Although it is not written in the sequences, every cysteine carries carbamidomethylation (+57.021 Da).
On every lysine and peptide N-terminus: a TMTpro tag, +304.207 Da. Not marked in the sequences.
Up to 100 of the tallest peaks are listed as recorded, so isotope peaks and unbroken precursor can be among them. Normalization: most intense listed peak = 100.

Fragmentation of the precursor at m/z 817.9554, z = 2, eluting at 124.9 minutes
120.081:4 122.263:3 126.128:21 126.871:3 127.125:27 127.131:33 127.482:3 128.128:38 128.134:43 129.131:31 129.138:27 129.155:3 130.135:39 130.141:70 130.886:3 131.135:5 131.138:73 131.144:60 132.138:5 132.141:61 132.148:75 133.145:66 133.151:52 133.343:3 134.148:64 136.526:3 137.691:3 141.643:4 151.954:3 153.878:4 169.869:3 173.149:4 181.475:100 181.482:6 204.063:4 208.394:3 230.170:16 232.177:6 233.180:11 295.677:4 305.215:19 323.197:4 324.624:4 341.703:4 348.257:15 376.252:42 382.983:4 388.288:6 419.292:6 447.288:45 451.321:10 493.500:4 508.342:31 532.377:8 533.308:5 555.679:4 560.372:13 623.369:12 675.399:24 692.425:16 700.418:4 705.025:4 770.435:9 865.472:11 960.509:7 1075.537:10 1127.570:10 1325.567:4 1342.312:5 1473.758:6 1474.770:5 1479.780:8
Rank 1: AAIDW[+3.9949]FDGK (prob. 90%)
Modified residues: oxidation to kynurenine on W5 | Formula: C63[13C]14H117N13[15N]4O21 | Calculated monoisotopic mass: 1633.8961 Da | Precursor mass error: +0.1 ppm | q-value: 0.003
Fragment assignments:
- imm(F), 120.08
- reporter, 126.13
- reporter, 127.13
- reporter, 127.13
- reporter, 128.13
- reporter, 128.13
- reporter, 129.13
- reporter, 129.14
- reporter, 130.14
- reporter, 130.14
- reporter, 131.14
- reporter, 131.14
- reporter, 131.14
- reporter, 132.14
- reporter, 132.14
- reporter, 132.15
- reporter, 133.15
- reporter, 133.15
- reporter, 134.15
- tag ion, 305.22
- a1, 348.26
- b1, 376.25
- a2, 419.29
- b2, 447.29
- y1, 451.32
- y2, 508.34
- a3, 532.38
- b3, 560.37
- y3, 623.37
- b4, 675.40
- y4, 770.44
- b5, 865.47
- y5, 960.51
- y6, 1075.54
- b7, 1127.57

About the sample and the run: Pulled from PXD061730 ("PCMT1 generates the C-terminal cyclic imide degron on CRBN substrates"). Species listed for the study: Homo sapiens and Mus musculus. The sample: run type: fraction series; material: hippocampus; tmt channels: wild type and Crbn knockout mice (4 each); fraction: 14. Digestion was done with trypsin. Acquisition: HCD on Orbitrap Eclipse.